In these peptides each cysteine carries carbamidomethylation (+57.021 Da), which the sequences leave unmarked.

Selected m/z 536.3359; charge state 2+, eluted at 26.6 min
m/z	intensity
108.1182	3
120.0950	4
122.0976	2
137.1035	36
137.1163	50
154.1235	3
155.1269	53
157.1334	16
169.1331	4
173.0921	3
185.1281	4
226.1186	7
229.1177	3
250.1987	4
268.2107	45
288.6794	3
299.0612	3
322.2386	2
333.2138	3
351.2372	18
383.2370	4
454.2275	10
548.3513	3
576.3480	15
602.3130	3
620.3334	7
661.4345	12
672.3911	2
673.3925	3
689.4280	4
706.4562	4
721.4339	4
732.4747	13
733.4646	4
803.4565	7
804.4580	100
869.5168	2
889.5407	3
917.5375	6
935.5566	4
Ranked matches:
1. AIR(+10.01)PQIDLK(+8.01) | 0.99
Mods: a heavy SILAC label on R3 and a heavy SILAC label on K9 | Chemical formula: C35[13C]12H84N8[15N]6O13 | Calculated mass: 1070.6567 Da | Intensity explained: 76% | Bond coverage: 6 of 8 | From protein: DNA-dependent protein kinase catalytic subunit (PRKDC, P78527) | Residues: 255-263 | Protein's organism: Homo sapiens | Precursor neutral mass: 1070.657 Da | Stretches of unproven order: A1-I2, P4-Q5
Annotated peaks:
- 137.1163: y1-H2O
- 155.1269: y1
- 157.1334: a2
- 185.1281: b2
- 226.1186: internal-PQ
- 229.1177: internal-ID
- 250.1987: y2-H2O
- 268.2107: y2
- 288.6794: b5^2
- 351.2372: b3
- 383.2370: y3
- 454.2275: internal-PQID
- 548.3513: a5
- 576.3480: b5
- 661.4345: a6
- 689.4280: b6
- 721.4339: y6
- 804.4580: b7
- 917.5375: b8

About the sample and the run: This sample is of Homo sapiens origin. The sample: strain: HEK293T; material: nuclear extract pull-down; extract: mononucleosome pull-down, in-gel digest; bait: H2AK119ub1 mononucleosome and unmodified H2A mononucleosome mixed. The protease used was trypsin. For these measurements the instrument was Q Exactive and fragmentation was done by HCD.